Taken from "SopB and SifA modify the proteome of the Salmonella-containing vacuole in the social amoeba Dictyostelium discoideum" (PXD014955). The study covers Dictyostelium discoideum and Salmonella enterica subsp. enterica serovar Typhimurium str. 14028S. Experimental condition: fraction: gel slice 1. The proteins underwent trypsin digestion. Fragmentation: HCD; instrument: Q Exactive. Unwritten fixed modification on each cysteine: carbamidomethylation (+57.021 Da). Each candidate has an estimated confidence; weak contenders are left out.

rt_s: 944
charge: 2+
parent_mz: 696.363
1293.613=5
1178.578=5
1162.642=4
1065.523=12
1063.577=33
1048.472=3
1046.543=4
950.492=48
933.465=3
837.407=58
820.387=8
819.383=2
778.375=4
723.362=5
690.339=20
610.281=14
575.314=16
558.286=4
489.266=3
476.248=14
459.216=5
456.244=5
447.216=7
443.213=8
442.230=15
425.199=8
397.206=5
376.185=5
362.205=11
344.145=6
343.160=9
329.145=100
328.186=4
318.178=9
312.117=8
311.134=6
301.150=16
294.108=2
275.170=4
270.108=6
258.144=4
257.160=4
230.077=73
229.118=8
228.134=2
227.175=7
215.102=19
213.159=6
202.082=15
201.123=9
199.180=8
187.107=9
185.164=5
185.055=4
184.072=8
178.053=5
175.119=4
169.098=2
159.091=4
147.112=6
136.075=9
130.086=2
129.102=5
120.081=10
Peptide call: NDVLLFDVNSQK, very high, 99%
Modifications: none; Intensity explained: 78%; Cleavages seen: 10 of 11; Protein match: WD40 repeat-containing protein (DDB_G0293070, Q54CB5)
Peak labels:
- 147.112: y1
- 275.170: y2
- 362.205: y3
- 476.248: y4
- 575.314: y5
- 690.339: y6
- 837.407: y7
- 950.492: y8
- 1063.577: y9
- 1162.642: y10
- 230.077: b2
- 329.145: b3
- 442.230: b4
- 129.102: y1-H2O
- 130.086: y1-NH3
- 257.160: y2-H2O
- 258.144: y2-NH3
- 459.216: y4-NH3
- 558.286: y5-NH3
- 820.387: y7-NH3
- 933.465: y8-NH3
- 1046.543: y9-NH3
- 311.134: b3-H2O
- 312.117: b3-NH3
- 425.199: b4-NH3
- 202.082: a2
- 301.150: a3
- 185.164: int VL-CO
- 187.107: int DV-CO
- 199.180: int LL-CO
- 213.159: int VL
- 215.102: int DV
- 227.175: int LL
- 328.186: int DVL
- 376.185: int LFD
- 489.266: int LLFD
- 120.081: imm(F)